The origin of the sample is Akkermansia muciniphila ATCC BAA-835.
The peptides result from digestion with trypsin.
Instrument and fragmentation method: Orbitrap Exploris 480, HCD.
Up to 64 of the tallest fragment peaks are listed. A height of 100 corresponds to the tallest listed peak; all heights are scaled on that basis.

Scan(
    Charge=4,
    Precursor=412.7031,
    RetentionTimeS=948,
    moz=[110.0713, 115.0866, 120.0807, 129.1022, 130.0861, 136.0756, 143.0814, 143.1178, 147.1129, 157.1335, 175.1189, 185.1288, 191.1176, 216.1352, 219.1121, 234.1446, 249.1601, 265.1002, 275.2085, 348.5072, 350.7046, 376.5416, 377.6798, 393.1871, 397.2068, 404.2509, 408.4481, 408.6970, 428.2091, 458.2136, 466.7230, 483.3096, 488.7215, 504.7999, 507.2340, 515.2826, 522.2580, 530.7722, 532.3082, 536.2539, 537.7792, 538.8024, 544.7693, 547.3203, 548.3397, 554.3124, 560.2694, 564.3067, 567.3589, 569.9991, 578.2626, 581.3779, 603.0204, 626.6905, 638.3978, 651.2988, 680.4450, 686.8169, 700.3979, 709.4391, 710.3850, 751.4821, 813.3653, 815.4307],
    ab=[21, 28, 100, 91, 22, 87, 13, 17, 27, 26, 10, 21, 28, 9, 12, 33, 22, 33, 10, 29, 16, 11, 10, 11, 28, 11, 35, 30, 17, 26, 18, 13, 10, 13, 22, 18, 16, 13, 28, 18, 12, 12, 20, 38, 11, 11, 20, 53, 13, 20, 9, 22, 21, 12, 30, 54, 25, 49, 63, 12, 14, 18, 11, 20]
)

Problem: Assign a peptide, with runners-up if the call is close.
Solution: {"KFAFERDGHYYSK": "99%"}

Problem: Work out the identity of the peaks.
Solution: 147.1129 = y1, 234.1446 = y2, 397.2068 = y3, 560.2694 = y4, 377.6798 = y6++, 651.2988 = y10++, 686.8169 = y11++, 458.2136 = y11+++, 507.2340 = y12+++, 544.7693 = b9++, 129.1022 = y1-H2O, 130.0861 = y1-NH3, 216.1352 = y2-H2O, 536.2539 = b9-NH3++, 408.4481 = parent-NH3++++, 110.0713 = imm. H, 120.0807 = imm. F, 136.0756 = imm. Y, 408.6970 = parent-NH3++++ M+1
Looks chimeric with: LAAVTRPLLPSKDPAQEKK [z=5] - 185.1288 = b2, 275.2085 = y2, 404.2509 = y3, 532.3082 = y4, 700.3979 = y6, 709.4391 = b7, 815.4307 = y7